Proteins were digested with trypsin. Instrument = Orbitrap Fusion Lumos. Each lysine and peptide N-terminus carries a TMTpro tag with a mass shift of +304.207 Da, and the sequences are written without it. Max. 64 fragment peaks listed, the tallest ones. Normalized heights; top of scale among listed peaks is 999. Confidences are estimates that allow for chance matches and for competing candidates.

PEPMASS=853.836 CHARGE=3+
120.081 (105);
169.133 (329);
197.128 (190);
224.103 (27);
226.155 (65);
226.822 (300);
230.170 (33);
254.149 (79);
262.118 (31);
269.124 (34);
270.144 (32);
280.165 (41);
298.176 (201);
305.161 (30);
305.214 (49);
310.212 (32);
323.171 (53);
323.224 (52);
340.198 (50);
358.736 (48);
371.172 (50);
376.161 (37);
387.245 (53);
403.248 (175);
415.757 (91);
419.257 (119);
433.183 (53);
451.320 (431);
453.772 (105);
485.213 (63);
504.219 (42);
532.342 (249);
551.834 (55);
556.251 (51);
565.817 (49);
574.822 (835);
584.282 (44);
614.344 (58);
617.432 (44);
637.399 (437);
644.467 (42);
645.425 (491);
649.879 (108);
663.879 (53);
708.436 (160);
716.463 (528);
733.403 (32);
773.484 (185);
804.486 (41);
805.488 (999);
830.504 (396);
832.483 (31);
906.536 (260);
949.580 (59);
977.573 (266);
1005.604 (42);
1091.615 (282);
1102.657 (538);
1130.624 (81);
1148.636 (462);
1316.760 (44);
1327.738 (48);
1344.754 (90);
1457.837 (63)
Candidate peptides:
#1 NLLAGGFNGPVLPVTPAWK (prob. 0.99)
Share of listed intensity explained: 77%
Backbone bonds with an ion: 17 of 18
Measured neutral mass: 2558.486 Da
Order not shown by the fragments: P10-V11
Explained peaks: 120.081 = Imm-F, 169.133 = internal-PV-CO, 197.128 = internal-PV, 254.149 = internal-GPV, 262.118 = internal-FN, 269.124 = internal-NGP, 270.144 = internal-TPA, 280.165 = internal-PVT-H2O, 298.176 = internal-PVT, 305.214 = intact tag, 310.212 = internal-PVL, 376.161 = internal-GGFN, 403.248 = y4 2+, 419.257 = b1, 451.320 = y1, 453.772 = y5 2+, 532.342 = b2, 551.834 = y7 2+, 617.432 = a3, 637.399 = y2, 645.425 = b3, 708.436 = y3, 716.463 = b4, 773.484 = b5, 805.488 = y4, 830.504 = b6, 906.536 = y5, 949.580 = a7, 977.573 = b7, 1005.604 = y6, 1091.615 = b8, 1102.657 = y7, 1130.624 = b9-H2O, 1148.636 = b9, 1316.760 = a11, 1327.738 = b11-NH3, 1344.754 = b11, 1457.837 = b12